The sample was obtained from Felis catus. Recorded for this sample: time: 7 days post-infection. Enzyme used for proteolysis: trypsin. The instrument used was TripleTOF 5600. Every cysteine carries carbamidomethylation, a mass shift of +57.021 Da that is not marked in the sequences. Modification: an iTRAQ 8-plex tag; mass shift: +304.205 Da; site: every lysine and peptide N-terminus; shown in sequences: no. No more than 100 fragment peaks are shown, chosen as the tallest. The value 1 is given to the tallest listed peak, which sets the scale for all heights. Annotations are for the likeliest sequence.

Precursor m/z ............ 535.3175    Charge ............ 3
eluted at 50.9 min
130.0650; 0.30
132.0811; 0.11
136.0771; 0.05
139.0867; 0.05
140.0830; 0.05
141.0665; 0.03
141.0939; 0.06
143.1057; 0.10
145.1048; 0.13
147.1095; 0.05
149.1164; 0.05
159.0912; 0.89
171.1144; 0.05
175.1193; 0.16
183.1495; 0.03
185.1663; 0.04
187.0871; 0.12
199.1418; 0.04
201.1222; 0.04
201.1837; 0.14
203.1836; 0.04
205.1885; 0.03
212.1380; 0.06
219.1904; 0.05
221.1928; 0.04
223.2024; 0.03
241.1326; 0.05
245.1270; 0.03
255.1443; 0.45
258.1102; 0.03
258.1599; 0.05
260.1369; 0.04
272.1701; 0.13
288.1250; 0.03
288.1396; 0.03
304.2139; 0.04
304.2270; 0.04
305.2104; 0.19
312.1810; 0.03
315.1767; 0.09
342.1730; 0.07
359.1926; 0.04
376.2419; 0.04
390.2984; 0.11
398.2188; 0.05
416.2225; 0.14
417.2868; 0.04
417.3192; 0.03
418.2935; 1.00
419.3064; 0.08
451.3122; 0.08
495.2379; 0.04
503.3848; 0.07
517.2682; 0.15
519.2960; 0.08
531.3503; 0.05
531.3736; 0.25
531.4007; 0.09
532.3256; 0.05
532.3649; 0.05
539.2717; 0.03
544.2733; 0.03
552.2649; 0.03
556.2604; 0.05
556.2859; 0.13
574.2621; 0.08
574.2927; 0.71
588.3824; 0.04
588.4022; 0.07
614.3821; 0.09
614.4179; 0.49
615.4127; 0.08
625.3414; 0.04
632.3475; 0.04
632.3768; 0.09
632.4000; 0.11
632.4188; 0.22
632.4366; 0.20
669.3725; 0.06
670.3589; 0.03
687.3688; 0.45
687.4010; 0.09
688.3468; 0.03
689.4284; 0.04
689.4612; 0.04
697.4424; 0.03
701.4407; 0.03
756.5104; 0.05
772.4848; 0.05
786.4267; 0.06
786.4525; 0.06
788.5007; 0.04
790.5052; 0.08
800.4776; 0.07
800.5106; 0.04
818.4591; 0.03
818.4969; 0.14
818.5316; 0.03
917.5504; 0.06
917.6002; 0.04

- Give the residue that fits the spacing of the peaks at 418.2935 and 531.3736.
  Spacing 113.0801 -> leucine or isoleucine (L/I), residue mass 113.0841.

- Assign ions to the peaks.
  175.1193 y1 +R, 272.1701 y2 +P, 416.2225 y4 +GS, 517.2682 y5 +T, 574.2927 y6 +G, 687.3688 y7 +I, 786.4525 y8 +V, 418.2935 b1 +L, 531.3736 b2 +L, 632.4366 b3 +T, 818.4969 b4 +W, 255.1443 y2-NH3, 342.1730 y3-NH3, 398.2188 y4-H2O, 556.2859 y6-H2O, 669.3725 y7-H2O, 670.3589 y7-NH3, 614.4179 b3-H2O, 800.5106 b4-H2O, 390.2984 a1, 503.3848 a2, 790.5052 a4, 159.0912 imm. W, 305.2104 cleaved tag

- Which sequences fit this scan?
  LLTWVIGTGSPR [0.99]

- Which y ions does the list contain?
  y1, y2, y4, y5, y6, y7 and y8.

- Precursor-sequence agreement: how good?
  The m/z calculates to 535.3206, so the error is -5.8 ppm.

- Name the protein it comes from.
  TOG domain-containing protein (GCN1, A0ABI7ZU50), residues 1087 to 1098.